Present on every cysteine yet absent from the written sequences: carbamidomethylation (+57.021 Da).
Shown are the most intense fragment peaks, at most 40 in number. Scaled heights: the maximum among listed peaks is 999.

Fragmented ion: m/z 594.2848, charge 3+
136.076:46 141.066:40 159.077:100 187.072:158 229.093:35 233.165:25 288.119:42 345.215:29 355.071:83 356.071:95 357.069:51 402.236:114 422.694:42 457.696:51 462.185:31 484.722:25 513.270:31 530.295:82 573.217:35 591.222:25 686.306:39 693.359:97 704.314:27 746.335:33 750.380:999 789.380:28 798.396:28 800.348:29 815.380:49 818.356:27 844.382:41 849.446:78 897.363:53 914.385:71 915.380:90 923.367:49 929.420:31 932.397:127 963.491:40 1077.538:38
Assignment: GETSDTLNNVGYQGPTK
Confidence: almost certain
Runners-up: none close
Molecular formula: C74H117N21O30; Calculated monoisotopic mass: 1779.8275 Da; Intensity explained: 77%; Source protein: Leucine-rich repeat flightless-interacting protein 1 (LRRFIP1, Q32MZ4); Neutral mass: 1779.833 Da; Order not fixed by the main ion series: G1-E2, S4-T6, P15-K17
Peak labels:
136.076 46 Y immonium
141.066 40 unassigned
159.077 100 a2
187.072 158 b2
229.093 35 int NN
233.165 25 unassigned
288.119 42 b3
345.215 29 y3
355.071 83 unassigned
356.071 95 unassigned
357.069 51 unassigned
402.236 114 y4
422.694 42 unassigned
457.696 51 unassigned
462.185 31 unassigned
484.722 25 unassigned
513.270 31 y5-17
530.295 82 y5
573.217 35 b6-18
591.222 25 b6
686.306 39 b7-18
693.359 97 y6
704.314 27 b7
746.335 33 unassigned
750.380 999 y7
789.380 28 y15-17^2+
798.396 28 unassigned
800.348 29 b8-18
815.380 49 unassigned
818.356 27 b8
844.382 41 unassigned
849.446 78 y8
897.363 53 unassigned
914.385 71 b9-18
915.380 90 b9-17
923.367 49 unassigned
929.420 31 unassigned
932.397 127 b9
963.491 40 y9
1077.538 38 y10

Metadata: Sampled organism(s): Homo sapiens. For these spectra the fragmentation method was HCD.